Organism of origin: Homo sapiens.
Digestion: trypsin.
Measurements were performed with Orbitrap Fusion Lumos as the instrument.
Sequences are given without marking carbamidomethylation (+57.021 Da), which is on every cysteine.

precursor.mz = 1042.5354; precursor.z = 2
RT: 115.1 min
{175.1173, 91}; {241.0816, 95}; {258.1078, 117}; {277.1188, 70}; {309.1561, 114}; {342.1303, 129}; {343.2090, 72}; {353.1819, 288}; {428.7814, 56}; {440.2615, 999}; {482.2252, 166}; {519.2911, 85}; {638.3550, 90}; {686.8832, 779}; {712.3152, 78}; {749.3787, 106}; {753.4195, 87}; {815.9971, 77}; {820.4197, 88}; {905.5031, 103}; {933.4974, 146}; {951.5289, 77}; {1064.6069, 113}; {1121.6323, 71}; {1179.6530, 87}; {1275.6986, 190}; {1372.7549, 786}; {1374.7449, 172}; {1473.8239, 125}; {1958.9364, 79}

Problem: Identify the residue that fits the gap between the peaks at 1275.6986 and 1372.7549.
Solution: A gap of 97.0563 fits proline (P), residue mass 97.0528.

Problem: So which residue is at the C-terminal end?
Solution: Arginine (R).

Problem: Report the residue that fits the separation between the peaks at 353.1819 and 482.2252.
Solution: The separation is 129.0433, consistent with glutamate (E) at residue mass 129.0426.

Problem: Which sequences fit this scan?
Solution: [Gln->pyro-Glu]-QLQEETPPGGPLTEALPPAR (prob. 0.99)

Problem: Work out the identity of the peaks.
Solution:
| m/z | ion |
|---|---|
| 175.1173 | y1 |
| 343.2090 | y3 |
| 440.2615 | y4 |
| 753.4195 | y7 |
| 1064.6069 | y10 |
| 1121.6323 | y11 |
| 1275.6986 | y13 |
| 638.3550 | y13^2 |
| 1372.7549 | y14 |
| 686.8832 | y14^2 |
| 353.1819 | b3 |
| 482.2252 | b4 |
| 712.3152 | b6 |
| 258.1078 | int. QE |
| 309.1561 | int. PPGG |
| 519.2911 | int. PPGGPL |

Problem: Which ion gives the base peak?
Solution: Peak m/z 440.2615 -> y4: the last 4 residues (PPAR), charge 1+.

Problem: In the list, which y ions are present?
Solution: y1, y3, y4, y7, y10, y11, y13 and y14.